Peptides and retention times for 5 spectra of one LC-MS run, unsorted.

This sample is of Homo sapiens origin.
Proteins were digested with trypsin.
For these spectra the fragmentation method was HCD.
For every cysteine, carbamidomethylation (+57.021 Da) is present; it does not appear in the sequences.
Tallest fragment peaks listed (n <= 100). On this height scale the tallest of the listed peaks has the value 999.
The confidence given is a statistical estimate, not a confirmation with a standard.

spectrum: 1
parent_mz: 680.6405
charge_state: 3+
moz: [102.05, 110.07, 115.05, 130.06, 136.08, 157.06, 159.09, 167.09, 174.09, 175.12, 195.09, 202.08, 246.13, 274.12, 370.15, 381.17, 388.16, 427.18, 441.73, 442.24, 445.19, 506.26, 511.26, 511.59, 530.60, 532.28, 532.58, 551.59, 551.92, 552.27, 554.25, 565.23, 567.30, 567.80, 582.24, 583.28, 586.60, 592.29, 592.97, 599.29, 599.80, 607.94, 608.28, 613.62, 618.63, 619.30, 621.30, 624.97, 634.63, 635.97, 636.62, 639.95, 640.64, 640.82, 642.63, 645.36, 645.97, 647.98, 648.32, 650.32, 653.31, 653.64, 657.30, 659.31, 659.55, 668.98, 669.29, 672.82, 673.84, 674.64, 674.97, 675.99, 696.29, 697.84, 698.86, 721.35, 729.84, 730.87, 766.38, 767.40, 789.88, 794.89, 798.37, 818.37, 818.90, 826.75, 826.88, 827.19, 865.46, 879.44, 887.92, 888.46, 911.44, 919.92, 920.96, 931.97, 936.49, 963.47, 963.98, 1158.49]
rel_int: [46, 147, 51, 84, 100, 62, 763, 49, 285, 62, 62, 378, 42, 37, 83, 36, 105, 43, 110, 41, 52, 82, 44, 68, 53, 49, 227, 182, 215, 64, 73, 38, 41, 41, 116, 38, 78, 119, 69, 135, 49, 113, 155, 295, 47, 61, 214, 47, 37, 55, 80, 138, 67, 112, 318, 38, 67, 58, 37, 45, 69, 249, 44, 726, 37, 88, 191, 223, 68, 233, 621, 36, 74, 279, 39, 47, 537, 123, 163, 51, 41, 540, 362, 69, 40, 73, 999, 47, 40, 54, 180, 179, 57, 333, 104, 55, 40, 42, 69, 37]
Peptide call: NSWGHNFGEEGYIRM[Oxidation]AR
Probability correct: 99%
Fragment ions: 102.05 = immonium E; 110.07 = immonium H; 136.08 = immonium Y; 159.09 = immonium W; 167.09 = internal-GH-CO; 174.09 = a2; 175.12 = y1; 195.09 = internal-GH; 202.08 = b2; 370.15 = b3-H2O; 388.16 = b3; 441.73 = y7++; 506.26 = y8++; 551.59 = y14+++; 551.92 = y14+++ 13C; 554.25 = a5; 582.24 = b5; 599.29 = y10++; 613.62 = y15+++; 640.82 = y11-CH4SO++; 642.63 = y16+++; 659.31 = prec-CH4SO+++; 672.82 = y11++; 674.64 = prec-H2O+++; 674.97 = prec-NH3+++; 696.29 = b6; 697.84 = y12-CH4SO++; 729.84 = y12++; 794.89 = y14-CH4SO++; 798.37 = y13++; 818.37 = y14-NH3++; 826.88 = y14++; 887.92 = y15-CH4SO++; 919.92 = y15++
Eluted at 29.6 min

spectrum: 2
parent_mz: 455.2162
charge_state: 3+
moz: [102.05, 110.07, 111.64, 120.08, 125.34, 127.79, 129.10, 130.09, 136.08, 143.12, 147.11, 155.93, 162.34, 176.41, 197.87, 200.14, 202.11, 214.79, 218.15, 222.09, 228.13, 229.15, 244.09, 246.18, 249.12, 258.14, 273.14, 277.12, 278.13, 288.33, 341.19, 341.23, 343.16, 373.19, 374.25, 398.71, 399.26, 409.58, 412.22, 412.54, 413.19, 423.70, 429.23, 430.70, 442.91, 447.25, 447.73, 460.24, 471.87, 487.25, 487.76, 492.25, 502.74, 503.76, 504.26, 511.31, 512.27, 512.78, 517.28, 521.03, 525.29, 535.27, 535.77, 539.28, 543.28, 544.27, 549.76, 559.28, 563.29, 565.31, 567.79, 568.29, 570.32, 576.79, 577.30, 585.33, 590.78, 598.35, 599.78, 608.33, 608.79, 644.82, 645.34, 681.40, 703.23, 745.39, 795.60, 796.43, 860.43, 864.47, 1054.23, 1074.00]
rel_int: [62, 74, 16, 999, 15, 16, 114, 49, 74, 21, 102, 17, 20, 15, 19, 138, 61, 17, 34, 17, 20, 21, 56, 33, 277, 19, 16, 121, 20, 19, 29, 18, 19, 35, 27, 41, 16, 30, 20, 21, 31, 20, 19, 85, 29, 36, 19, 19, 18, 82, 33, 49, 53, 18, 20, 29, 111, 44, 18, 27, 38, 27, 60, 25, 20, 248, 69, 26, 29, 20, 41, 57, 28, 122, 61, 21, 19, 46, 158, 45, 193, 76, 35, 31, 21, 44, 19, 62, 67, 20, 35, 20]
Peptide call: FENLDM[Oxidation]SHRAK
Probability correct: 99%
Fragment ions: 102.05 = immonium E; 110.07 = immonium H; 120.08 = immonium F; 129.10 = y1-H2O; 130.09 = y1-NH3; 147.11 = y1; 200.14 = y2-H2O; 218.15 = y2; 228.13 = internal-NL; 244.09 = internal-EN; 249.12 = a2; 277.12 = b2; 341.19 = y6-CH4SO++; 343.16 = internal-NLD; 373.19 = y6++; 374.25 = y3; 430.70 = y7++; 487.25 = y8++; 511.31 = y4; 512.27 = y9-CH4SO++; 544.27 = y9++; 576.79 = y10-CH4SO++; 599.78 = y10-H2O++; 608.79 = y10++
Eluted at 14.7 min

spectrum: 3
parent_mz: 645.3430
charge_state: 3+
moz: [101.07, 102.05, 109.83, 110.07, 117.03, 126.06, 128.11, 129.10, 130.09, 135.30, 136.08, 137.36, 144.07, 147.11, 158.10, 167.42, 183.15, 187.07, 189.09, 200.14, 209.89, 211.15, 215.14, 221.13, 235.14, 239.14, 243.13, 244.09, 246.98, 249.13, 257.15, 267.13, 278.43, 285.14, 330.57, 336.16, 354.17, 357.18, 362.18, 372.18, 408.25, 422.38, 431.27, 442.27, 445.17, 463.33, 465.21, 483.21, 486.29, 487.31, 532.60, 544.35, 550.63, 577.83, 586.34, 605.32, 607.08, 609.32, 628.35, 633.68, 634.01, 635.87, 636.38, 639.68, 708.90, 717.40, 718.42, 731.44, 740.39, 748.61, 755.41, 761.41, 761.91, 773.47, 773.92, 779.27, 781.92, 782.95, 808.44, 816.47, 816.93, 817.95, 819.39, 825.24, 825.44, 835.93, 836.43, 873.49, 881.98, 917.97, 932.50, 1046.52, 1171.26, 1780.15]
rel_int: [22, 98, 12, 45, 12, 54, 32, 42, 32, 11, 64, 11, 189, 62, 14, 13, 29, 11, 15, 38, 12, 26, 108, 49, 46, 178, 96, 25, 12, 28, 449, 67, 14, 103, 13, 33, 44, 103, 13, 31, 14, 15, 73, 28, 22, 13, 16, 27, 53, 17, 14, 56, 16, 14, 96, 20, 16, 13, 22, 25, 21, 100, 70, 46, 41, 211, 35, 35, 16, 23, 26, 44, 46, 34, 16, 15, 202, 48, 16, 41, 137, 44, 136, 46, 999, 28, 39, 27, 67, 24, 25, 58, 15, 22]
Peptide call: [Acetyl]-ELSEYVRNQQTIGARK
Probability correct: 99%
Fragment ions: 101.07 = immonium Q; 102.05 = immonium E; 129.10 = y1-H2O; 130.09 = y1-NH3; 136.08 = immonium Y; 144.07 = a1; 147.11 = y1; 215.14 = internal-TI; 257.15 = a2; 267.13 = b2-H2O; 285.14 = b2; 354.17 = b3-H2O; 372.18 = b3; 431.27 = y4; 483.21 = b4-H2O; 544.35 = y5; 550.63 = y14+++; 586.34 = y10++; 635.87 = y11++; 708.90 = y12-NH3++; 717.40 = y12++; 773.47 = y7; 781.92 = y13++; 816.93 = y14-NH3++; 825.44 = y14++; 881.98 = y15++
Eluted at 29.8 min

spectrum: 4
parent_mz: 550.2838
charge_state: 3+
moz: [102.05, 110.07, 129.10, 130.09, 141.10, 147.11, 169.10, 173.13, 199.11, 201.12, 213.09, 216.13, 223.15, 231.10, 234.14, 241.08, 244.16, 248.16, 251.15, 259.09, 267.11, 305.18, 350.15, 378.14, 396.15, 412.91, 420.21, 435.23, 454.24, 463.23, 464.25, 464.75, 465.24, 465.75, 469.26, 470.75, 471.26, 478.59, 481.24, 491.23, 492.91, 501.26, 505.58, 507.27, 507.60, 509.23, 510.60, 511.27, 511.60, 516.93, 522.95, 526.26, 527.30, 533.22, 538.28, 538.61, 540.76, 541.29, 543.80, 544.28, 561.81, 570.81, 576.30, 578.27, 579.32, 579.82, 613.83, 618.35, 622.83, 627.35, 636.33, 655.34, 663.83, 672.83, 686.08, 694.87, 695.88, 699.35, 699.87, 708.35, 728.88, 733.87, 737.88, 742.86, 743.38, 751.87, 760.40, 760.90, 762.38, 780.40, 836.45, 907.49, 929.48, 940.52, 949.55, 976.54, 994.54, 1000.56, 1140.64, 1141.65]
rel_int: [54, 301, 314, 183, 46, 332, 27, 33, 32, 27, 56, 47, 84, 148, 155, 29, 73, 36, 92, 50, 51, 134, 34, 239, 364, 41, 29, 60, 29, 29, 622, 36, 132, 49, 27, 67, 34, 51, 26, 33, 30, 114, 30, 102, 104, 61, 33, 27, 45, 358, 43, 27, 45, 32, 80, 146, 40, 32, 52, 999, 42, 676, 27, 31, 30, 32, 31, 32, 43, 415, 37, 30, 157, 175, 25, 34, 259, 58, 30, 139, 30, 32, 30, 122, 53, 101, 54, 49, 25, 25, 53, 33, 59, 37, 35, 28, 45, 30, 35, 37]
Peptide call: EEHISLAHRGVDASK
Probability correct: 99%
Fragment ions: 102.05 = a1; 110.07 = immonium H; 129.10 = y1-H2O; 130.09 = y1-NH3; 147.11 = y1; 173.13 = internal-IS-CO; 201.12 = internal-IS; 216.13 = y2-H2O; 223.15 = internal-HI-CO; 231.10 = a2; 234.14 = y2; 241.08 = b2-H2O; 251.15 = internal-HI; 259.09 = b2; 267.11 = internal-EH; 305.18 = y3; 378.14 = b3-H2O; 396.15 = b3; 420.21 = y4; 435.23 = y8++; 464.25 = y13+++; 470.75 = y9++; 481.24 = a4; 501.26 = y5-H2O; 507.27 = y14+++; 507.60 = y14+++ 13C; 509.23 = b4; 527.30 = y10++; 544.28 = prec-H2O+++; 561.81 = y11-H2O++; 570.81 = y11++; 576.30 = y6; 578.27 = b5-H2O; 618.35 = y12-H2O++; 627.35 = y12++; 663.83 = b12-H2O++; 672.83 = b12++; 695.88 = y13++; 699.35 = b13-H2O++; 708.35 = b13++; 742.86 = b14-H2O++; 751.87 = b14++; 760.40 = y14++; 762.38 = b7-H2O
Eluted at 17.5 min

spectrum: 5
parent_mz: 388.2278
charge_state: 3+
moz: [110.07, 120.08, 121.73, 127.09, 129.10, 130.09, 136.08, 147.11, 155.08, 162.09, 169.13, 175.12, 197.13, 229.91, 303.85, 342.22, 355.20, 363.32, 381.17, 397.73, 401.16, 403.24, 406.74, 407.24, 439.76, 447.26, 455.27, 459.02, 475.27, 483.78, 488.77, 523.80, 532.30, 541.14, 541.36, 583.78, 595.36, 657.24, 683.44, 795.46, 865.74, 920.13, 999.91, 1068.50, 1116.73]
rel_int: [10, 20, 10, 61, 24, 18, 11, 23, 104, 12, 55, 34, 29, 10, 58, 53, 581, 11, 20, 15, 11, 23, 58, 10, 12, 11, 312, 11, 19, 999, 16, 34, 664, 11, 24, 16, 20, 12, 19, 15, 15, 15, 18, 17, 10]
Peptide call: VPGPEAAPRLR
Probability correct: 99%
Fragment ions: 127.09 = internal-PG-CO; 155.08 = internal-PG; 169.13 = a2; 175.12 = y1; 197.13 = b2; 303.85 = y8+++; 342.22 = y6++; 355.20 = y10+++; 381.17 = internal-PGPE; 397.73 = y7-H2O++; 406.74 = y7++; 455.27 = y8++; 475.27 = y9-NH3++; 483.78 = y9++; 523.80 = y10-NH3++; 532.30 = y10++; 541.36 = y4; 595.36 = y5-NH3; 683.44 = y6
Eluted at 23.8 min